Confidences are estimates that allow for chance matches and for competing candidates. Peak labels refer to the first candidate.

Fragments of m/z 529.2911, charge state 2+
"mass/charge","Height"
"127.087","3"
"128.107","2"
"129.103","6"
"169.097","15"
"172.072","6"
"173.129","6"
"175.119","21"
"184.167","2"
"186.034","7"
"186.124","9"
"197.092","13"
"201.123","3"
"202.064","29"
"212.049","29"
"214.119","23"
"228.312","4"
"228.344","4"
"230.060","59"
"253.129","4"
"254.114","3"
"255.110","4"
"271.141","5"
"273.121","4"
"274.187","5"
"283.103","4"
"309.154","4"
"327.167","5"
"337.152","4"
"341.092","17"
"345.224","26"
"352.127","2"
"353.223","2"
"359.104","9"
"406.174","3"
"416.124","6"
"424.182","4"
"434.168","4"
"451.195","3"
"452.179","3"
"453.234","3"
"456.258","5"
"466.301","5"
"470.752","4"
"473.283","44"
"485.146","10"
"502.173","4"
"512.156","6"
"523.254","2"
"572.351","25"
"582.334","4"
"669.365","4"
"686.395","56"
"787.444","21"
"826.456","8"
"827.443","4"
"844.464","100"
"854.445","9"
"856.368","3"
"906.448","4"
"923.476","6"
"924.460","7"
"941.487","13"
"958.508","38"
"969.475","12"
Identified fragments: y8 at 844.464 | y6 at 686.395 | y4 at 473.283 | y9 at 958.508 | y3 at 345.224 | y5 at 572.351 | b2 at 214.119 | y1 at 175.119 | y7 at 787.444 | b2-NH3 at 197.092 | y9-NH3 at 941.487 | a2 at 186.124 | y8-H2O at 826.456 | internal NG at 172.072 | y2 at 274.187 | y4-NH3 at 456.258 | b3 at 271.141 | internal NGT-H2O at 255.110 | internal NGT at 273.121 | y8-NH3 at 827.443 | b3-H2O at 253.129 | y6-NH3 at 669.365 | y9-H2O++ at 470.752 | b3-NH3 at 254.114
Top candidate: VNGTNVQAVR
Assignment confidence: 99%
Other contenders: n/a
Modifications: none
Elemental formula: C43H76N16O15
Calculated mass: 1056.5676 Da
Mass error: +0.0 ppm
Protein: Outer membrane protein class 4 (rmpM, A0AAX2J3D6)
Location: 116-125
Protein's organism: Kingella kingae
Observed mass: 1056.568 Da

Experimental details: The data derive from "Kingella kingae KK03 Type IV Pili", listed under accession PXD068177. Taxonomy: Kingella kingae PYKK081. Protein digestion was performed with trypsin. Run on Orbitrap Exploris 480.